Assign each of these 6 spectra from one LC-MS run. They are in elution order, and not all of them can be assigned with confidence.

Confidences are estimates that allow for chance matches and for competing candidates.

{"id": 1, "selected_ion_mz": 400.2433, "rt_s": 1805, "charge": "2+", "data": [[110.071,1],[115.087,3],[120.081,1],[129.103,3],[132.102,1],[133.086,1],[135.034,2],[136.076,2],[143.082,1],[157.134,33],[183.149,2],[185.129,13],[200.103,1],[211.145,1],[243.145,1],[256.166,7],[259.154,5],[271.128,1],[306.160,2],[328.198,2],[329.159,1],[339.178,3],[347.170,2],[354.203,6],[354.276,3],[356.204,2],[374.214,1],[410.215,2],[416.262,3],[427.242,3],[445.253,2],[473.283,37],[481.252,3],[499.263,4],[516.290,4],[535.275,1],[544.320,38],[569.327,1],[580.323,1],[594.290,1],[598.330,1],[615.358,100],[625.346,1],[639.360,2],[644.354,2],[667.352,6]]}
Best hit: LAAAGRAGL, 55%; else ALAAGARAV, 30%
The fragments do not clearly separate these candidates.
Peak assignments (first sequence):
int AA-CO: 115.087
y1: 132.102
int AA: 143.082
a2: 157.134
b2: 185.129
int AAG: 200.103
b3: 256.166
int AAGR: 356.204
y4: 416.262
y5: 473.283
y6: 544.320
y7-NH3: 598.330
y7: 615.358

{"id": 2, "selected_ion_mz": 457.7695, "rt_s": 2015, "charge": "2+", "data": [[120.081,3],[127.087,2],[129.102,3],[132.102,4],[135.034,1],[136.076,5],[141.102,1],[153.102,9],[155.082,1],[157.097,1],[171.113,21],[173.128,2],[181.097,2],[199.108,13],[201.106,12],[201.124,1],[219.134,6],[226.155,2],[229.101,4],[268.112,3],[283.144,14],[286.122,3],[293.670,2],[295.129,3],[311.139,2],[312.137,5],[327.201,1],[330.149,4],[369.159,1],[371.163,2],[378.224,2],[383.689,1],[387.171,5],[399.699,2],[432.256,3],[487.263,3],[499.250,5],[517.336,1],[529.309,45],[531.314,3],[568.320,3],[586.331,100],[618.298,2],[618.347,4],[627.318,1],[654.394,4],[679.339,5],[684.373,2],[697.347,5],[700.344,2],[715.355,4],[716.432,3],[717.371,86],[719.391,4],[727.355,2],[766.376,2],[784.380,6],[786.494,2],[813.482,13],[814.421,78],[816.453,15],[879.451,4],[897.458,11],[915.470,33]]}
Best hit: TPAQKASVL, 80%
Peak assignments:
y1: 132.102
a2: 171.113
b2-H2O: 181.097
b2: 199.108
y5: 517.336
b7: 684.373
y7: 716.432
y8: 813.482
Likely also present: TPMGPGRTV, charge 2, m/z 458.24; its peaks: y2 219.134, b3 330.149, b4 387.171, y4 432.256, y5 529.309, y6 586.331, b7 697.347, y7 717.371, y8 814.421

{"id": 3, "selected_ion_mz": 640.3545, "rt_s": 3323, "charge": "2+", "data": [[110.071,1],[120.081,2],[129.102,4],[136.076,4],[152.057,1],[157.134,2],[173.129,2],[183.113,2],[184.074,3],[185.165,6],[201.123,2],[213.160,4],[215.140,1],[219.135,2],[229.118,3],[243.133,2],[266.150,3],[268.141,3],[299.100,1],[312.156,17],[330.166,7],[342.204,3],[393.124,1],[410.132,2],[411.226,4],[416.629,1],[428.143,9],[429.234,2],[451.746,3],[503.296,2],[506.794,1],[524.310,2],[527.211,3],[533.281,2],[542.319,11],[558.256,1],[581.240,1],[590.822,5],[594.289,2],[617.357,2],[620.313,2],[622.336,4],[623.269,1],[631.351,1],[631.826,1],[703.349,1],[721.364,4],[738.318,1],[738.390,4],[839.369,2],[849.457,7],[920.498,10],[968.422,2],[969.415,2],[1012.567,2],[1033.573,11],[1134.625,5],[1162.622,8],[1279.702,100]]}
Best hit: [-17.0265]-QRPPASTKALEV, 99%
Theoretical neutral mass: 1278.6932 Da | Precursor error: +1.0 ppm | Explained intensity: 61%
Peak assignments:
y2-H2O: 229.118
int PPA: 266.150
b2: 268.141
y3-H2O: 342.204
b9-H2O++: 451.746
y10++: 506.794
b5: 533.281
y5-NH3: 542.319
b6: 620.313
precursor-H2O++: 631.351
b7-H2O: 703.349
b7: 721.364
b8: 849.457
b9: 920.498
y10: 1012.567
b10: 1033.573
a11: 1134.625
b11: 1162.622
precursor: 1279.702

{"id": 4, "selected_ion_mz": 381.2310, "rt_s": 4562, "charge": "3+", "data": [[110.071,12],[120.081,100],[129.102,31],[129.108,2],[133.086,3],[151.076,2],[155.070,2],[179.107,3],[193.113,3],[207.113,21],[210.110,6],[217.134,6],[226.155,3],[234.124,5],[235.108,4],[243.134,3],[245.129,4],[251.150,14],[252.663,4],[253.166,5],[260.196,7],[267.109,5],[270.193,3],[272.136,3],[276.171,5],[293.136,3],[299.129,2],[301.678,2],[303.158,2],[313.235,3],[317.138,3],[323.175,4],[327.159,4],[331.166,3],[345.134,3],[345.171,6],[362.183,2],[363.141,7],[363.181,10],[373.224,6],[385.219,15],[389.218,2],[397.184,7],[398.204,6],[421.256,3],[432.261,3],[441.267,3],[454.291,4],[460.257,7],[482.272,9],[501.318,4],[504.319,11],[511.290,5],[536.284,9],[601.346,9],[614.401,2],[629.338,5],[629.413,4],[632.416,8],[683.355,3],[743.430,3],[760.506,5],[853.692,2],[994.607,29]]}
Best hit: FSFKKPFKL, 99%
Theoretical neutral mass: 1140.6696 Da | Precursor error: +1.4 ppm | Explained intensity: 46%
Peak assignments:
Imm-F: 120.081
a2: 207.113
int PF-CO: 217.134
int KP: 226.155
b2: 235.108
int PF: 245.129
y4++: 252.663
y2: 260.196
int FK: 276.171
int KPF: 373.224
y7++: 454.291
int FKKP: 501.318
y4: 504.319
y5: 632.416
y6: 760.506
y8: 994.607
Likely also present: IRDPFIHEI, charge 3, m/z 380.55; its peaks: b2 270.193, b3 385.219, y3 398.204, b4 482.272, y4 511.290, b5 629.338

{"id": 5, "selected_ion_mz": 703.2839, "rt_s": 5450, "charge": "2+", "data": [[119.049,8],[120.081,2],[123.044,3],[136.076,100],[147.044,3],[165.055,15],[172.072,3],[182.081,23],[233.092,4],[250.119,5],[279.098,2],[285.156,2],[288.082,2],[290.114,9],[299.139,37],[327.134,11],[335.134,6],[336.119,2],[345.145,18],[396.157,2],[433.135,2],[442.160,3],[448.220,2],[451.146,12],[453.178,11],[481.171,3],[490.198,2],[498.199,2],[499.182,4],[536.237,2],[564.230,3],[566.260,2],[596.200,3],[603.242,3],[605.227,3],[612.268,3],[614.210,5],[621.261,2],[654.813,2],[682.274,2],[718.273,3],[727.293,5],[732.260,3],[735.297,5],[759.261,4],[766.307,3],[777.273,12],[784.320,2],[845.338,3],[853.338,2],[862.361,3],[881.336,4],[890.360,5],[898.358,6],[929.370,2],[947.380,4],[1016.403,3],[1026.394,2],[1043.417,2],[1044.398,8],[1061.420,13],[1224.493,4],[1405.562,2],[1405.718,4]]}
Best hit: YYDGDIGNYYY, 80%; else YYYDGDIGNYY, 10%
The fragments do not clearly separate these candidates.
Peak assignments (first sequence):
Imm-Y: 136.076
int GN: 172.072
y1: 182.081
int YD: 279.098
int IGN: 285.156
int DGD: 288.082
a2: 299.139
b2: 327.134
int GNY: 335.134
int YDG: 336.119
y2: 345.145
b3: 442.160
int IGNY: 448.220
int YDGD: 451.146
b4-H2O: 481.171
y3-H2O: 490.198
int GNYY: 498.199
b4: 499.182
b5-H2O: 596.200
y4-NH3: 605.227
b5: 614.210
b6: 727.293
b7-H2O: 766.307
b7: 784.320
b8-NH3: 881.336
y7-NH3: 890.360
b8: 898.358
y8-NH3: 947.380
b9-H2O: 1043.417
b9-NH3: 1044.398
b9: 1061.420
b10: 1224.493
precursor: 1405.562

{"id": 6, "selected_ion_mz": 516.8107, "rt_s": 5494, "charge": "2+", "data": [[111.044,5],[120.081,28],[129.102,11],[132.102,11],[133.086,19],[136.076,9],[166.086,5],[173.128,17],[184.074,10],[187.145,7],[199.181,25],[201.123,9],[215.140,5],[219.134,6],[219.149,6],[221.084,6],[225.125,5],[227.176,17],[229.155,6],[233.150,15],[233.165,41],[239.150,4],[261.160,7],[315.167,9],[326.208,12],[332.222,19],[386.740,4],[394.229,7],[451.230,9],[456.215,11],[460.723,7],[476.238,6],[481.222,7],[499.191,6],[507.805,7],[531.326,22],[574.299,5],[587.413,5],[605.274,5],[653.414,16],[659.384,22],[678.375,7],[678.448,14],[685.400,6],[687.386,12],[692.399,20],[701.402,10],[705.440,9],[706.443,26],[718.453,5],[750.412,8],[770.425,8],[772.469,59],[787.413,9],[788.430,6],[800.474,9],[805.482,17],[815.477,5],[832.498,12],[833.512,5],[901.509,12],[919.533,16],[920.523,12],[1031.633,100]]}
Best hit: LSNMKILTL, 99%
Theoretical neutral mass: 1031.6049 Da | Precursor error: +1.9 ppm | Explained intensity: 17%
Peak assignments:
y1: 132.102
a2: 173.128
b2: 201.123
y2-H2O: 215.140
y2: 233.150
b3: 315.167
precursor-H2O++: 507.805
b5: 574.299
y5: 587.413
b6: 687.386
y6: 718.453
b7: 800.474
y7-NH3: 815.477
y7: 832.498
y8: 919.533

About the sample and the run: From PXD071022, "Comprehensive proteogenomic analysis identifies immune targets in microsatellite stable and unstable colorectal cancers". Species: Homo sapiens. Digestion: none; peptides measured without protease treatment. The measurements were made on Orbitrap Ascend.